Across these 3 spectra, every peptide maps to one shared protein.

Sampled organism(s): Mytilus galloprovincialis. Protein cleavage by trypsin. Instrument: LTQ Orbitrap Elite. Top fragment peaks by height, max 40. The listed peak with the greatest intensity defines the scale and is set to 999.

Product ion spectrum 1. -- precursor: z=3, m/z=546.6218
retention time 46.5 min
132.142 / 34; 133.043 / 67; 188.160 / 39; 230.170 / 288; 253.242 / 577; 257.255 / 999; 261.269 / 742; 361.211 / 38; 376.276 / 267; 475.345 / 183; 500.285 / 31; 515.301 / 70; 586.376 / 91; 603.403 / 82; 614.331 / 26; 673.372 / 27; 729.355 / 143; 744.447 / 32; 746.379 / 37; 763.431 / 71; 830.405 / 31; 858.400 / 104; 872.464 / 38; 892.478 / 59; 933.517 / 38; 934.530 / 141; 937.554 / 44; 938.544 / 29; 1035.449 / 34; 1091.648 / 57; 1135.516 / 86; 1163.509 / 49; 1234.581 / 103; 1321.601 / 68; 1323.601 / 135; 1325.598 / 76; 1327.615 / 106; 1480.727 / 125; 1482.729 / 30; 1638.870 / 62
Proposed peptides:
1) [+229.1629]-MRNDEC[+57.0215]QVK[+229.1629] [almost certain]
Identified fragments:
- y1, 376.276
- y2, 475.345
- y3, 603.403
- y4, 763.431
- y5, 892.478
- b1, 361.211
- b4, 746.379
- b6, 1035.449
- b7, 1163.509
- y3-NH3, 586.376
- b2-NH3, 500.285
- b3-NH3, 614.331
- b4-NH3, 729.355
- b5-NH3, 858.400
- a7, 1135.516
- immonium C(cam), 133.043
- intact tag, 230.170

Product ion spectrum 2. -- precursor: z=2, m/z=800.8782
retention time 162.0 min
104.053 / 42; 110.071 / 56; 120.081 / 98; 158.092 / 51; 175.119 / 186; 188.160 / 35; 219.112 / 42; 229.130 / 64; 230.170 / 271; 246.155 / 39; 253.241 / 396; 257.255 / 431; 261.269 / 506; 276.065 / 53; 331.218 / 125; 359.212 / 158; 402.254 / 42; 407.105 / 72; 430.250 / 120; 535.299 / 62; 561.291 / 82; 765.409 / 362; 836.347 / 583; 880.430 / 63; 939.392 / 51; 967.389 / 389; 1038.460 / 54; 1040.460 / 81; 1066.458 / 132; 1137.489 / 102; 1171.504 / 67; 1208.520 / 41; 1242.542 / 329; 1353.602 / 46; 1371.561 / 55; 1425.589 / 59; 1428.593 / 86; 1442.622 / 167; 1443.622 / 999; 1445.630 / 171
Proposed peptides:
1) [+229.1629]-EAMC[+57.0215]DMVAAFAR [almost certain]
Identified fragments:
- y1, 175.119
- y2, 246.155
- y5, 535.299
- y7, 765.409
- y8, 880.430
- y9, 1040.460
- y10, 1171.504
- y11, 1242.542
- b1, 359.212
- b2, 430.250
- b3, 561.291
- b5, 836.347
- b6, 967.389
- b7, 1066.458
- b8, 1137.489
- b9, 1208.520
- y1-NH3, 158.092
- y2-NH3, 229.130
- a1, 331.218
- a2, 402.254
- a6, 939.392
- a7, 1038.460
- int AF, 219.112
- int C[+57.0215]D, 276.065
- int MC[+57.0215]D, 407.105
- immonium M, 104.053
- immonium F, 120.081
- intact tag, 230.170

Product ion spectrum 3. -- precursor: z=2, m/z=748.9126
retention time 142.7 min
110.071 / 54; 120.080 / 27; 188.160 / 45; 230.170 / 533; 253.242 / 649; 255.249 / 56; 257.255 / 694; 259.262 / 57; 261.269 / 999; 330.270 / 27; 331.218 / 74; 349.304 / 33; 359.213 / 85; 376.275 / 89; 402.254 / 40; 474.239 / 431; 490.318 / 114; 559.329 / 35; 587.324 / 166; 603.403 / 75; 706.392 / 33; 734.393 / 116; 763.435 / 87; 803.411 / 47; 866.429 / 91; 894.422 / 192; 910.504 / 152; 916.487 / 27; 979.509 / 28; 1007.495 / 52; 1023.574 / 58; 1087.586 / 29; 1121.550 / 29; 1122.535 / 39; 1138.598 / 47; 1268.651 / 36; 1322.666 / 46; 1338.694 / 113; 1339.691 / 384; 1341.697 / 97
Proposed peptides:
1) [+229.1629]-EDIFC[+57.0215]LNK[+229.1629] [almost certain]
Identified fragments:
- y1, 376.275
- y2, 490.318
- y3, 603.403
- y4, 763.435
- y5, 910.504
- b1, 359.213
- b2, 474.239
- b3, 587.324
- b4, 734.393
- b5, 894.422
- b7, 1121.550
- a1, 331.218
- a3, 559.329
- a4, 706.392
- a5, 866.429
- immonium F, 120.080
- intact tag, 230.170

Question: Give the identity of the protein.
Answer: SCO-spondin (MGAL_10B040589, A0A8B6DPQ0).